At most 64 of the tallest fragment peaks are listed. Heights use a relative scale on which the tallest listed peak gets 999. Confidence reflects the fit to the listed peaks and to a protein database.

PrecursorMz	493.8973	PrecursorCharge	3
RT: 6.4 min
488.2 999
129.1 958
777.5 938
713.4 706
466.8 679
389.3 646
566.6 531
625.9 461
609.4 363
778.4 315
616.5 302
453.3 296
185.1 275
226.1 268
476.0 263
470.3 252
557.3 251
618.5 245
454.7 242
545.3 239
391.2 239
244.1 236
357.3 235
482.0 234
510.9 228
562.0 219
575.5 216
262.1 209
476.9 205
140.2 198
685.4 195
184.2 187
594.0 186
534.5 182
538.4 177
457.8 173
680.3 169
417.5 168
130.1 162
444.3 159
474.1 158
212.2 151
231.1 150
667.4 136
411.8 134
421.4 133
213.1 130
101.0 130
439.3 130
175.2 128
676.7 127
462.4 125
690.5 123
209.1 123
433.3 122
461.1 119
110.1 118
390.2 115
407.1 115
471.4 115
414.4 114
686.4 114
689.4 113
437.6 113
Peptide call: QTTEDKPAAM(+15.99)ESR (firm, 99%)
PTMs: oxidation on M10
Molecular formula: C58H98N18O25S
Monoisotopic mass: 1478.6671 Da
Precursor mass error: +2.0 ppm
Explained intensity: 36%
Backbone bonds with an ion: 10 of 12
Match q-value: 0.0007
Protein match: Uncharacterized protein (TGME49_225020, S8G5Q1)
Organism: Toxoplasma gondii
Measured neutral mass: 1478.670 Da
Peak annotations: 488.2 = parent-H2O³⁺, 777.5 = y7, 389.3 = y7²⁺, 625.9 = y11²⁺, 609.4 = y5, 778.4 = y7 iso1, 453.3 = y8²⁺, 557.3 = b5-H2O, 545.3 = b10²⁺, 391.2 = y3, 510.9 = y9²⁺, 262.1 = y2, 538.4 = y4, 680.3 = y6, 212.2 = b2-H2O, 175.2 = y1

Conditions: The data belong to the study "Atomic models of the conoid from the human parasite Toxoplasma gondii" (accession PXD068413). The sample is from Toxoplasma gondii. Peptides were produced with trypsin as the protease. The instrument in this experiment was Orbitrap Eclipse. Fragments were measured at unit resolution, so match them within 0.5 m/z.